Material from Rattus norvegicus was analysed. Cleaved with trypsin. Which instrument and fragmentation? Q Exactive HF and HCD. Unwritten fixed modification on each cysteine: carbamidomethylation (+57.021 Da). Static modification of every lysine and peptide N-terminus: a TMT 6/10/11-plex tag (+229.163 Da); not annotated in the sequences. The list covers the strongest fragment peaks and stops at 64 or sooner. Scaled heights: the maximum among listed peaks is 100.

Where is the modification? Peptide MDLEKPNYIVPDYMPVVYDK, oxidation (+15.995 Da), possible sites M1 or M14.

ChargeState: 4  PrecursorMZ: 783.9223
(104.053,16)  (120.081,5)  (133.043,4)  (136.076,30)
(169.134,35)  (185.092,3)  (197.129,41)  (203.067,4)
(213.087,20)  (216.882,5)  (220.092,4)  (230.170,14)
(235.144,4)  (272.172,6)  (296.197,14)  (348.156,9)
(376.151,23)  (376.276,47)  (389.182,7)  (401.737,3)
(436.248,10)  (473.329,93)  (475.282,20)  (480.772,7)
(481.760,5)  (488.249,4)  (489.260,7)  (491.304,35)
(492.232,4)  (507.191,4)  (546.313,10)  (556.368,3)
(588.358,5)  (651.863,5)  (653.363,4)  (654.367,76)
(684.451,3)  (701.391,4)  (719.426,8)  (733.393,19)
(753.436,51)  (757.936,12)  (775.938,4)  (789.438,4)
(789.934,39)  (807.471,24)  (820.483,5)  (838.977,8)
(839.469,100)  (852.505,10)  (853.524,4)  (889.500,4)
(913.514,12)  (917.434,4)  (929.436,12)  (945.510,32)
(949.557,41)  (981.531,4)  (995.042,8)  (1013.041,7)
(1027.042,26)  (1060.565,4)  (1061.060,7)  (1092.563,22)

A fit to b9++ at 789.934, b10++ at 839.469 and b12++ at 945.510 is obtained with M1 and not with M14. The modification sits at M1, so the peptide is M[Oxidation]DLEKPNYIVPDYMPVVYDK.

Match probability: 99%
Peak identities:
M immonium: 104.053
Y immonium: 136.076
VP-CO internal: 169.134
PD-CO internal: 185.092
VP internal: 197.129
PD internal: 213.087
tag ion: 230.170
PVV internal: 296.197
PDY internal: 376.151
y1: 376.276
y6++: 475.282
PNYI internal: 488.249
y2: 491.304
b2: 492.232
PDYM internal: 507.191
b5++: 546.313
b7++: 651.863
y3: 654.367
b8++: 733.393
y4: 753.436
b9++: 789.934
b10++: 839.469
y5: 852.505
b12++: 945.510
y6: 949.557
b13++: 1027.042
b14++: 1092.563